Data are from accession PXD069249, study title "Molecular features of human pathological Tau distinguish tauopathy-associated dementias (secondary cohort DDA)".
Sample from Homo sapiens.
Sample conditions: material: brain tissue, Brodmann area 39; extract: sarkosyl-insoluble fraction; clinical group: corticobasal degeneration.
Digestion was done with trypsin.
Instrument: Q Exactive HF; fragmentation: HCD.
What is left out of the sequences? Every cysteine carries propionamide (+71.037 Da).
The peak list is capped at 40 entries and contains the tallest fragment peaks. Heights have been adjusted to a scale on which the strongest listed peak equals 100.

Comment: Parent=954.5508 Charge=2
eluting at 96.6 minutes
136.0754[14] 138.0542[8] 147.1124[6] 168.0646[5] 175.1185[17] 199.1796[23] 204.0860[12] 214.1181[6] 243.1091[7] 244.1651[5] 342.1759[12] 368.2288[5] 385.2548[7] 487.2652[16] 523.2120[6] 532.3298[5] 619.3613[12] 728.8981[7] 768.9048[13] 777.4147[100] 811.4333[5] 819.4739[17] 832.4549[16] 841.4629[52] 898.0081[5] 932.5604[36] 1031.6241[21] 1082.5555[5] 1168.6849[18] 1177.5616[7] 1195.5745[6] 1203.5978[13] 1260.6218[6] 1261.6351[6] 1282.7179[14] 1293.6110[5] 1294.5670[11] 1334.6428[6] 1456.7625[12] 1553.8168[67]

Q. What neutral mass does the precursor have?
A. Taking the proton mass 1.00728 off the m/z and then multiplying by 2 gives 1907.087 Da.

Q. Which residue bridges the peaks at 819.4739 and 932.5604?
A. Here the gap is 113.0865, a match for leucine or isoleucine (L/I) with its residue mass of 113.0841.

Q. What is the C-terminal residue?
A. It is arginine (R).

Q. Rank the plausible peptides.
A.
  IIKPCNHVLSLSFPIR (0.99)

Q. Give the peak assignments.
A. y13^2 777.4147; y13 1553.8168; y14^2 841.4629; y8 932.5604; a2 199.1796; y9 1031.6241; y10 1168.6849; y7 819.4739; y1 175.1185; y14-18^2 832.4549; y11 1282.7179; y13-17^2 768.9048; y12 1456.7625; y5 619.3613; y3 385.2548; y12^2 728.8981; PCNH internal 523.2120; y4 532.3298; y3-17 368.2288; y15^2 898.0081